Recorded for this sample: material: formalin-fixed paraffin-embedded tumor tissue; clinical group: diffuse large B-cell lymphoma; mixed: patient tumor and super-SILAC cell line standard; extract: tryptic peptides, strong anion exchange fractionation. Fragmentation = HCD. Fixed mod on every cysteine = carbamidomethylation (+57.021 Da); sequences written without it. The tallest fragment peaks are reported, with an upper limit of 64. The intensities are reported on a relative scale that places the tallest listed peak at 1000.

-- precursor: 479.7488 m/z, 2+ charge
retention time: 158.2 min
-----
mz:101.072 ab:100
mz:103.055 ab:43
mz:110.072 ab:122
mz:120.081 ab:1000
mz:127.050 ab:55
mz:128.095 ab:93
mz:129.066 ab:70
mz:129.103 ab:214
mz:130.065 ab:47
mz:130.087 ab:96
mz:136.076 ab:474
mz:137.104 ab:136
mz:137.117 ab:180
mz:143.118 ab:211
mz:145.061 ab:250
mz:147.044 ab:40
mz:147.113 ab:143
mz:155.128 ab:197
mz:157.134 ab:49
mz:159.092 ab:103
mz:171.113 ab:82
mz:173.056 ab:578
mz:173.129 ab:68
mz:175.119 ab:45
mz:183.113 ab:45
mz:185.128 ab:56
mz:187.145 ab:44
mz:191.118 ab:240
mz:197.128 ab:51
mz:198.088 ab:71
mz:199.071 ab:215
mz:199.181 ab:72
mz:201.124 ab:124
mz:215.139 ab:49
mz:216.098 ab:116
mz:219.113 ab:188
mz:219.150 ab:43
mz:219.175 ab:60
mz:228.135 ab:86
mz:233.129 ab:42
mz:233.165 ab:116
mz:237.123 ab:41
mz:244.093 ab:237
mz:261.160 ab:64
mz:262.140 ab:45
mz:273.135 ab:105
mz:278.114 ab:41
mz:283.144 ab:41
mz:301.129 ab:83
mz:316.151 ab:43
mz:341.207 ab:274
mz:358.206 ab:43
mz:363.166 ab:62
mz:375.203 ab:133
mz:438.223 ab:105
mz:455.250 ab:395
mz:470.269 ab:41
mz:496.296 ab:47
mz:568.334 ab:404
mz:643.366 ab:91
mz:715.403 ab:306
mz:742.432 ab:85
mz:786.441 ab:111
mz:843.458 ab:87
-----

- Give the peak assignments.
  120.081 immonium F
173.056 b1
715.403 y6
145.061 a1
244.093 b2
129.103 y1-H2O
147.113 y1
216.098 a2
786.441 y7
130.087 y1-NH3
228.135 y4++
261.160 y2
363.166 a3
358.206 y3

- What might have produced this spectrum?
  [+43.0058]-Q[+0.9840]AFLPPNK 0.90

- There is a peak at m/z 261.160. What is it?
  m/z 261.160, ion y2, the last 2 residues (NK), charge 1+.

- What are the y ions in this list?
  y1, y2, y3, y4, y6 and y7.

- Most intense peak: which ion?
  At m/z 120.081 the ion is immonium F, which denotes the immonium ion of phenylalanine.

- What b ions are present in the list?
  b1 and b2.